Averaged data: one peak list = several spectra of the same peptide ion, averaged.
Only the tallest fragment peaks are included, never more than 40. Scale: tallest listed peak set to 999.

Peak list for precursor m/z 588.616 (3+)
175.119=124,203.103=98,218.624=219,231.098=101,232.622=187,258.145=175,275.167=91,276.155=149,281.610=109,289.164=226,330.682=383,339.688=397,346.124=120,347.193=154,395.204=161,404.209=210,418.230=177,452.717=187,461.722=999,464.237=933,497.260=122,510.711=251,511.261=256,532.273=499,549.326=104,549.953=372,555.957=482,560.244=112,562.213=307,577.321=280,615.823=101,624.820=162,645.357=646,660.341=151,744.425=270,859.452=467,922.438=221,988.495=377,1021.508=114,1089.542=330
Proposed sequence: S(ph)RTHLTEDVINAAEK - moderate, 65%; SRT(ph)HLTEDVINAAEK - very weak, 30%
Source protein: D-3-phosphoglycerate dehydrogenase (serA, P0A9T0) | Position in protein: 61-75
Assignments (first sequence):
m/z 276.155: y2
m/z 347.193: y3
m/z 418.230: y4
m/z 532.273: y5
m/z 645.357: y6
m/z 744.425: y7
m/z 859.452: y8
m/z 988.495: y9
m/z 1089.542: y10
m/z 562.213: b4
m/z 281.610: b4^2
m/z 510.711: b8^2
m/z 560.244: b9^2
m/z 258.145: y2-18
m/z 464.237: b4-98
m/z 232.622: b4-98^2
m/z 577.321: b5-98
m/z 289.164: b5-98^2
m/z 339.688: b6-98^2
m/z 404.209: b7-98^2
m/z 922.438: b8-98
m/z 461.722: b8-98^2
m/z 1021.508: b9-98
m/z 511.261: b9-98^2
m/z 624.820: b11-98^2
m/z 660.341: b12-98^2
m/z 555.957: precursor-98^3
m/z 203.103: int TE-28
m/z 231.098: int TE
m/z 346.124: int TED

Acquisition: The material is from Escherichia coli. Frag. method: HCD.